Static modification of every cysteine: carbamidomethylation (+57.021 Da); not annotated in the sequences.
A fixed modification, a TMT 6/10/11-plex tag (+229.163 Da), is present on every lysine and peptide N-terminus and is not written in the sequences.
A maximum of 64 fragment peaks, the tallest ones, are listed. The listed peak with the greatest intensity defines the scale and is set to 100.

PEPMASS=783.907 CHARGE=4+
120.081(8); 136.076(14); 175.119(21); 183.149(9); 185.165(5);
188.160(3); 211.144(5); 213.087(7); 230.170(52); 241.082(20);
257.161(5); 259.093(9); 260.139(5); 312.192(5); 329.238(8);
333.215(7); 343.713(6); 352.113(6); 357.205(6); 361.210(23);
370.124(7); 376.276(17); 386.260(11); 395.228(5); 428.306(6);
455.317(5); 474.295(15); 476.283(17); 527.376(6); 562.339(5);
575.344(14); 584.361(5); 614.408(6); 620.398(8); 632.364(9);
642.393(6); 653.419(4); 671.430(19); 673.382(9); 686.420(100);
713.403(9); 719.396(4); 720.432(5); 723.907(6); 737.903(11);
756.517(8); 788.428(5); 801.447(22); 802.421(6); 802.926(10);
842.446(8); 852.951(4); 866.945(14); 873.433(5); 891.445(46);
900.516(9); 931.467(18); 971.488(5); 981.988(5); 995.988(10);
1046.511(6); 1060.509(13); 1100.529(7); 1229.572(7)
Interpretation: MLTGSGDPKEEEEEELVDPLTTVR
Est. probability: 99%
Cleavages seen: 18 of 23; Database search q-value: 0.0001; Observed mass: 3131.599 Da; Residues whose order the peaks leave open: G6-D7, P8-K9, P19-L20, T21-V23
Annotated peaks:
120.081(8) <unassigned>; 136.076(14) <unassigned>; 175.119(21) <y1>; 183.149(9) <PL-CO internal>; 185.165(5) <unassigned>;
188.160(3) <unassigned>; 211.144(5) <PL internal>; 213.087(7) <DP internal>; 230.170(52) <whole tag>; 241.082(20) <EE-H2O internal>;
257.161(5) <y2-NH3>; 259.093(9) <EE internal>; 260.139(5) <unassigned>; 312.192(5) <PLT internal>; 329.238(8) <unassigned>;
333.215(7) <a1>; 343.713(6) <y6²⁺>; 352.113(6) <unassigned>; 357.205(6) <unassigned>; 361.210(23) <b1>;
370.124(7) <unassigned>; 376.276(17) <unassigned>; 386.260(11) <unassigned>; 395.228(5) <unassigned>; 428.306(6) <unassigned>;
455.317(5) <PK internal>; 474.295(15) <b2>; 476.283(17) <y4>; 527.376(6) <unassigned>; 562.339(5) <unassigned>;
575.344(14) <b3>; 584.361(5) <PKE internal>; 614.408(6) <unassigned>; 620.398(8) <unassigned>; 632.364(9) <b4>;
642.393(6) <unassigned>; 653.419(4) <unassigned>; 671.430(19) <unassigned>; 673.382(9) <b9²⁺>; 686.420(100) <y6>;
713.403(9) <PKEE internal>; 719.396(4) <b5>; 720.432(5) <unassigned>; 723.907(6) <unassigned>; 737.903(11) <b10²⁺>;
756.517(8) <unassigned>; 788.428(5) <unassigned>; 801.447(22) <y7>; 802.421(6) <b11²⁺>; 802.926(10) <b11²⁺ iso1>;
842.446(8) <PKEEE internal>; 852.951(4) <unassigned>; 866.945(14) <b12²⁺>; 873.433(5) <b7-H2O>; 891.445(46) <b7>;
900.516(9) <y8>; 931.467(18) <b13²⁺>; 971.488(5) <PKEEEE internal>; 981.988(5) <unassigned>; 995.988(10) <b14²⁺>;
1046.511(6) <unassigned>; 1060.509(13) <b15²⁺>; 1100.529(7) <unassigned>; 1229.572(7) <unassigned>

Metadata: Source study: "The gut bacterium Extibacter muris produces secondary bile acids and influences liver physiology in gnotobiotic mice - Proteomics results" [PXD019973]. The sample was taken from Mus musculus. Conditions of this sample: material: liver. Digested with trypsin. Data acquired on Q Exactive HF.